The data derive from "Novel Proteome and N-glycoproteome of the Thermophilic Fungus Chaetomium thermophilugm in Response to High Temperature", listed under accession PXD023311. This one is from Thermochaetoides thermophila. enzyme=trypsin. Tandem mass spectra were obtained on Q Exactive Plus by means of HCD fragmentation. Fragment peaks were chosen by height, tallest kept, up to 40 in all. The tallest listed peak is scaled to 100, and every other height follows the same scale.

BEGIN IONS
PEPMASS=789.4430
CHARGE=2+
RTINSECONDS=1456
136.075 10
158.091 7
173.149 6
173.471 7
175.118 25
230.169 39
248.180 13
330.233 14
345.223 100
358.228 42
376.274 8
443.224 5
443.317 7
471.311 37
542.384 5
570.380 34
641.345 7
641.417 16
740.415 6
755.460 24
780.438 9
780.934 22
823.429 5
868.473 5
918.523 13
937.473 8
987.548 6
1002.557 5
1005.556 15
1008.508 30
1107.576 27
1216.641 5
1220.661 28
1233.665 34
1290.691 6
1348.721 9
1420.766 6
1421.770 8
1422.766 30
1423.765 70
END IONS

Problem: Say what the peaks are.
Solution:
y1: 175.118
y3: 345.223
y7: 823.429
y8: 937.473
y9: 1008.508
y10: 1107.576
y11: 1220.661
b1: 358.228
b2: 471.311
b3: 570.380
b4: 641.417
b5: 755.460
b6: 918.523
b7: 1005.556
b9: 1233.665
b10: 1290.691
y1-NH3: 158.091
y4-NH3: 443.224
b7-H2O: 987.548
b9-NH3: 1216.641
a1: 330.233
a2: 443.317
a3: 542.384
precursor-H2O^2: 780.438
precursor-NH3^2: 780.934
Imm-Y: 136.075
tag ion: 230.169

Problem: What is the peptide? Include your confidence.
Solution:
1. (+229.16)-QLVANYSIDGLR 99%

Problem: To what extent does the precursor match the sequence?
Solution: That is an error of -3.9 ppm, since the calculated m/z is 789.4461.

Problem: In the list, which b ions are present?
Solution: b1, b2, b3, b4, b5, b6, b7, b9 and b10.

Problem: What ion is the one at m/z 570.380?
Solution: m/z 570.380 is labelled b3, which refers to the first 3 residues (QLV), charge 1+.